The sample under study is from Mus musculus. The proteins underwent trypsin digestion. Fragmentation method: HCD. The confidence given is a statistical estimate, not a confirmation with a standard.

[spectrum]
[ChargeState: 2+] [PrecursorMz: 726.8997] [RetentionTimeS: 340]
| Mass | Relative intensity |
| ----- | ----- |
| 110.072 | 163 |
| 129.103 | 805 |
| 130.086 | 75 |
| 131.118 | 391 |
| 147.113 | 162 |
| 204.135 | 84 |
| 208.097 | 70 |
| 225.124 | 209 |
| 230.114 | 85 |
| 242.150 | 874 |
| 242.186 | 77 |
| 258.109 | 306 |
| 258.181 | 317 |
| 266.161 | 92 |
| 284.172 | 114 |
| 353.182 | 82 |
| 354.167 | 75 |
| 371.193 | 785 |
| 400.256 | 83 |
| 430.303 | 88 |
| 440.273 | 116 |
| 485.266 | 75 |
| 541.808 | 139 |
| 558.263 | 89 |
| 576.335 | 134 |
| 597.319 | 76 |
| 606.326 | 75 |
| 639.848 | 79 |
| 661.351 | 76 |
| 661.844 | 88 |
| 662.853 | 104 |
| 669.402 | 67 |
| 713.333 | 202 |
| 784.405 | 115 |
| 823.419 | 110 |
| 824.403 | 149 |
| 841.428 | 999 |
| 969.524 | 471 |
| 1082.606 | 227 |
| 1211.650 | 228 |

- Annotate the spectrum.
  y1 +K = 147.113, y2 +H = 284.172, y3 +R = 440.273, y6 +SQE = 784.405, y7 +G = 841.428, y8 +K = 969.524, y8 2+ = 485.266, y9 +L = 1082.606, y9 2+ = 541.808, y10 +E = 1211.650, y10 2+ = 606.326, b2 +IQ = 242.150, b3 +E = 371.193, y1-H2O = 129.103, y1-NH3 = 130.086, y2-H2O = 266.161, y7-H2O = 823.419, y7-NH3 = 824.403, y10-H2O 2+ = 597.319, y11-H2O 2+ = 661.351, y11-NH3 2+ = 661.844, b2-NH3 = 225.124, b3-H2O = 353.182, b3-NH3 = 354.167, int(QE-CO) = 230.114, int(LK) = 242.186, int(QE) = 258.109, immonium H = 110.072

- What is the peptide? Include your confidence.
  IQELKGSQERHK 0.99

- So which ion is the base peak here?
  You are looking at y7 at m/z 841.428, which corresponds to the last 7 residues (GSQERHK), charge 1+.

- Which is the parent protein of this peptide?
  Pyrethroid hydrolase Ces2e (Ces2e, Q8BK48), residues 546 to 557.

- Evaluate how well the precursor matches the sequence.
  We calculate m/z 726.8995, so the error is +0.3 ppm.

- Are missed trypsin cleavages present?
  2 skipped, after K5 and R10.